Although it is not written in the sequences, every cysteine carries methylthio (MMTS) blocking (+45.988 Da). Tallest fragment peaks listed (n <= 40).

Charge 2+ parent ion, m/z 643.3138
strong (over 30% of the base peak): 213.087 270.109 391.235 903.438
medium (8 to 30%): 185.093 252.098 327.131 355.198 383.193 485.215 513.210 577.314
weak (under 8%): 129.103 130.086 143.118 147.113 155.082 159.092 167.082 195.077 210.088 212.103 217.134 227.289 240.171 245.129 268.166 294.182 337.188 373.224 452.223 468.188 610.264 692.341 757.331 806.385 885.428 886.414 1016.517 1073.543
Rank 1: DPGIPNDWPFK (confidence 0.99)
Monoisotopic mass: 1284.6139 Da
Error: -0.7 ppm
Matched intensity: 93%
Cleavages seen: 9 of 10
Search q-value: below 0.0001
Order not fixed by the main ion series: D1-P2
Ion assignments: 270.11 [b3]; 903.44 [y7]; 213.09 [b2]; 391.24 [y3]; 355.20 [a4]; 327.13 [int(PND)]; 577.31 [y4]; 252.10 [b3-H2O]; 185.09 [a2]; 513.21 [int(PNDW)]; 383.19 [b4]; 155.08 [int(PG)]; 1073.54 [y9]; 452.22 [y7++]; 147.11 [y1]; 294.18 [y2]; 806.39 [y6]; 692.34 [y5]; 245.13 [int(PF)]; 159.09 [Imm-W]; 610.26 [int(PNDWP)]; 886.41 [y7-NH3]; 212.10 [int(PN)]; 885.43 [y7-H2O]; 129.10 [y1-H2O]; 217.13 [int(PF-CO)]; 268.17 [int(PGI)]; 373.22 [y3-H2O]; 130.09 [y1-NH3]; 195.08 [b2-H2O]; 757.33 [int(PNDWPF)]; 1016.52 [y8]

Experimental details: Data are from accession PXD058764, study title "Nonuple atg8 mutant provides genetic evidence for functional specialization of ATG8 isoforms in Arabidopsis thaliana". Sample origin: Arabidopsis thaliana. Experimental condition: strain: Col-0; material: seedlings, 7-day-old; extract: streptavidin pull-down of biotinylated proteins, on-bead trypsin digest. The proteins underwent trypsin digestion. Setup: Orbitrap Exploris 480, HCD.